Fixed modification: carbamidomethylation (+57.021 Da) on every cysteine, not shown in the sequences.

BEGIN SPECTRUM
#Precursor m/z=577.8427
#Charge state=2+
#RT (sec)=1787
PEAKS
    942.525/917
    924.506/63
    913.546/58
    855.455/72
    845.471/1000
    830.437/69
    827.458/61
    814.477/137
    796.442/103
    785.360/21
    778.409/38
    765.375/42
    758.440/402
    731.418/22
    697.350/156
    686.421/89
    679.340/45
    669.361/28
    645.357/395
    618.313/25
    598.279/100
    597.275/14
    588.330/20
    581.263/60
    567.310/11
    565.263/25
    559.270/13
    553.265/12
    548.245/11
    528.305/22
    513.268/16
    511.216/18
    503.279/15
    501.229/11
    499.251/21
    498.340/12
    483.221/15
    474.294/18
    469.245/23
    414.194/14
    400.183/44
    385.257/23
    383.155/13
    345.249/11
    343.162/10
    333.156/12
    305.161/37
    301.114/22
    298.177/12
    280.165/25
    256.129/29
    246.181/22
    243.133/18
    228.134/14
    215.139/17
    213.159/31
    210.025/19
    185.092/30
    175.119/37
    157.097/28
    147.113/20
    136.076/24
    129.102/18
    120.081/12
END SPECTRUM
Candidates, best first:
  VLPSIGNEVVK	99%
Modifications: none
Molecular formula: C52H91N13O16
Theoretical neutral mass: 1153.6707 Da
Mass error: +0.1 ppm
Bonds covered: 10 of 10
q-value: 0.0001
Source protein: Prohibitin (CHLRE_12g519350v5, A8J633)
Protein's organism: Chlamydomonas reinhardtii
Observed mass: 1153.671 Da
Stretches of unproven order: none
Identified fragments: 129.10 -> y1-H2O | 147.11 -> y1 | 157.10 -> int(PS-CO) | 185.09 -> int(PS) | 213.16 -> b2 | 246.18 -> y2 | 280.17 -> int(LPS-H2O) | 298.18 -> int(LPS) | 301.11 -> int(GNE) | 343.16 -> int(NEV) | 345.25 -> y3 | 400.18 -> int(GNEV) | 474.29 -> y4 | 528.31 -> y10²⁺ | 588.33 -> y5 | 598.28 -> int(PSIGNE) | 645.36 -> y6 | 758.44 -> y7 | 827.46 -> y8-H2O | 845.47 -> y8 | 924.51 -> y9-H2O | 942.53 -> y9

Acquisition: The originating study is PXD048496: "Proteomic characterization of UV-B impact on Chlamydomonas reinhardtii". This sample is of Chlamydomonas reinhardtii origin. Sample conditions: material: cells, membrane-enriched pellet; treatment: control (UV-B blocked); time: 16 h; medium: High Salt Medium. Protein cleavage by trypsin. Run on Q Exactive HF.